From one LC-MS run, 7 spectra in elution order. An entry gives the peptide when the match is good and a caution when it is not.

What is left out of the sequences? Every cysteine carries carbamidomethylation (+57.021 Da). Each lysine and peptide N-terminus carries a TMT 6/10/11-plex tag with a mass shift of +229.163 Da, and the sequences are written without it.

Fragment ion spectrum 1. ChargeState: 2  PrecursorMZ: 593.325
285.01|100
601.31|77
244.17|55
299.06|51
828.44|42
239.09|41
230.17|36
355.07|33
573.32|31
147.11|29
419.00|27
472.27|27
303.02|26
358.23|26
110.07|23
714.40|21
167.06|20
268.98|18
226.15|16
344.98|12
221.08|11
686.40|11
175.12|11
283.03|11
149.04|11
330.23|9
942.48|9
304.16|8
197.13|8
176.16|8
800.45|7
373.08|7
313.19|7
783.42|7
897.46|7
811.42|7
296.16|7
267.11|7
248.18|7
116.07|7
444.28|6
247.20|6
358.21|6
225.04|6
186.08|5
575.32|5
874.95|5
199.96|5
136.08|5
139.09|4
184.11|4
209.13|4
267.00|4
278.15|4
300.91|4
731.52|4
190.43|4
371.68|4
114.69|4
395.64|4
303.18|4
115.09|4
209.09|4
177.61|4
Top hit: not identified

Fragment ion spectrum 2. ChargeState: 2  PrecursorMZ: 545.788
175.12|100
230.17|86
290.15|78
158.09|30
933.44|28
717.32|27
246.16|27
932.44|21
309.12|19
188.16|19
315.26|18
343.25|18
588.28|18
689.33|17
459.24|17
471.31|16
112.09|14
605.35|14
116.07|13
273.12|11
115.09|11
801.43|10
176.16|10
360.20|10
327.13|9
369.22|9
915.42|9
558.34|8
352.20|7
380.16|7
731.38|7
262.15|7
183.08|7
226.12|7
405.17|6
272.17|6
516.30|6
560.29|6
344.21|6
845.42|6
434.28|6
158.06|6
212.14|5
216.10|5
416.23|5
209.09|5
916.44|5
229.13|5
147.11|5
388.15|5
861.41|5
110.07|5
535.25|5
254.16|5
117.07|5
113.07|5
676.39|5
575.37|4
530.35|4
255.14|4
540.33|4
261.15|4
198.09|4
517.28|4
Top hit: no reliable match

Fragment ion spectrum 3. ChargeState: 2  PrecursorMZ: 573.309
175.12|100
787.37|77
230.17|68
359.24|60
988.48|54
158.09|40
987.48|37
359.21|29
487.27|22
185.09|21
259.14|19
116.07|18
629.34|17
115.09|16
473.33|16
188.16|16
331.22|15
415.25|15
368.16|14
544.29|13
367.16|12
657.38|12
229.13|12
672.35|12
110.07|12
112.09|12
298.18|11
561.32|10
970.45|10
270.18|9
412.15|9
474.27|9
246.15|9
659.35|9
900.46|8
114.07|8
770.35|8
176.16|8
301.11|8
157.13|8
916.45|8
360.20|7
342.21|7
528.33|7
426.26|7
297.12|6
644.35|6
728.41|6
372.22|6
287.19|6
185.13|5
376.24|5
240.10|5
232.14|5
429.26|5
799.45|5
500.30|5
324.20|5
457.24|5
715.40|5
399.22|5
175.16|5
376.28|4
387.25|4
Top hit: GQLEEQGR (0.85); alternatively anything else (0.15)
Monoisotopic mass: 1144.6039 Da | Matched intensity: 28% | Backbone bonds with an ion: 7 of 7 | Stretches of unproven order: none
Labelled peaks: 112.09 = imm. R-NH3, 158.09 = y1-NH3, 175.12 = y1, 230.17 = intact tag, 232.14 = y2, 287.19 = b1, 360.20 = y3, 387.25 = a2, 415.25 = b2, 528.33 = b3, 657.38 = b4

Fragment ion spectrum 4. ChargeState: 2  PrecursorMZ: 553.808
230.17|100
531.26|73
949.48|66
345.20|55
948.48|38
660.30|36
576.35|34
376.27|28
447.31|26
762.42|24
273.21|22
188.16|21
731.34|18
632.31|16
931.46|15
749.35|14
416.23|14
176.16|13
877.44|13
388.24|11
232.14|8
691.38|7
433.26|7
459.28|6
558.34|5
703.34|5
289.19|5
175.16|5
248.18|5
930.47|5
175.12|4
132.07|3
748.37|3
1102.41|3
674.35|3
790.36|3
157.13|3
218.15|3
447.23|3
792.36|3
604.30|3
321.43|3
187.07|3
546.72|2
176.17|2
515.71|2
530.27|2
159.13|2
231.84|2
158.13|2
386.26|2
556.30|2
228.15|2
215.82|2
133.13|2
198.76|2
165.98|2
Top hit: not identified

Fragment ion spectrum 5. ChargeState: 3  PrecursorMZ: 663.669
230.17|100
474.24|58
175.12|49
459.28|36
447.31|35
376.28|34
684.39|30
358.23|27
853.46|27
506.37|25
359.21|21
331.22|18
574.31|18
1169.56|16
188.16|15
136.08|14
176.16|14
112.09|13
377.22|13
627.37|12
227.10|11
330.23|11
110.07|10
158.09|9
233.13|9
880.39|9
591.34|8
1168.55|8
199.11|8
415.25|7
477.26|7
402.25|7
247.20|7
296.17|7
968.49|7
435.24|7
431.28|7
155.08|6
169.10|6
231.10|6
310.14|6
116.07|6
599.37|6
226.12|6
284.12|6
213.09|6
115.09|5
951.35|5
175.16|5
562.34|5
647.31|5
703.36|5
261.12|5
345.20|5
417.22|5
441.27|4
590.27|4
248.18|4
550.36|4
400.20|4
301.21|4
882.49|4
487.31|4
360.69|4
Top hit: QTPAGPETEEEPYRR (0.95)
Monoisotopic mass: 1987.9802 Da | Matched intensity: 47% | Backbone bonds with an ion: 8 of 14 | Stretches of unproven order: P3-A4, P6-E10, P12-Y13
Labelled peaks: 112.09 = imm. R-NH3, 136.08 = imm. Y, 158.09 = y1-NH3, 175.12 = y1, 226.12 = PAG internal, 230.17 = intact tag, 284.12 = GPE internal, 296.17 = y4(2+), 330.23 = a1, 331.22 = y2, 358.23 = b1, 360.69 = y5(2+), 417.22 = PYR internal, 431.28 = a2, 441.27 = b2-H2O, 459.28 = b2, 477.26 = y3-NH3, 574.31 = y4-NH3, 591.34 = y4, 599.37 = a4, 627.37 = b4, 684.39 = b5, 703.36 = y5-NH3

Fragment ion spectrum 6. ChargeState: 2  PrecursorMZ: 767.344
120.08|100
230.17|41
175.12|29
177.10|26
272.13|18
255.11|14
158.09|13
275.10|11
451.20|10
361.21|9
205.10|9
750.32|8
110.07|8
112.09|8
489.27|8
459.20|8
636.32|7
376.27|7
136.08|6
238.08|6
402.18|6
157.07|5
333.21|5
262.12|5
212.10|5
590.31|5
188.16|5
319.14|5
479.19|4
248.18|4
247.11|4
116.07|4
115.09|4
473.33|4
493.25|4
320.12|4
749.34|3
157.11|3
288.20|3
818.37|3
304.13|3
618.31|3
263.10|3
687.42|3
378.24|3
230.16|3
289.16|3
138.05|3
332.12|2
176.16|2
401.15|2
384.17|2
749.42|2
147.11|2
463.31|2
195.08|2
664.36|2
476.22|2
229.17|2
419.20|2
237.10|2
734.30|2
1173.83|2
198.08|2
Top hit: not identified

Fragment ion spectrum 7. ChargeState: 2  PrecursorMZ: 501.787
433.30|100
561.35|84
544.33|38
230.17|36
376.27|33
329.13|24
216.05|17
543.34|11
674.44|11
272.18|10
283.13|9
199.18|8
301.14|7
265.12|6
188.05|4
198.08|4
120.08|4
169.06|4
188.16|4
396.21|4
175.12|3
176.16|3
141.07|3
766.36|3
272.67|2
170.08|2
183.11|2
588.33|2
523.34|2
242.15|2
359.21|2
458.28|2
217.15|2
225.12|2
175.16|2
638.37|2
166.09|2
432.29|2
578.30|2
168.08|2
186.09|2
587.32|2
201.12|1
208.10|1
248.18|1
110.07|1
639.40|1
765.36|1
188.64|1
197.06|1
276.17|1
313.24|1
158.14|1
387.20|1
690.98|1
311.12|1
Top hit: none found

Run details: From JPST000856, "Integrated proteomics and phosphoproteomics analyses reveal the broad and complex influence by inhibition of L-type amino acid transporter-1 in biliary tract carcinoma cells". Biological source: Homo sapiens. Experimental condition: strain: KKU-100; material: biliary tract cancer cells; extract: whole proteome. Cleaved with trypsin. The peptides were measured on Q Exactive.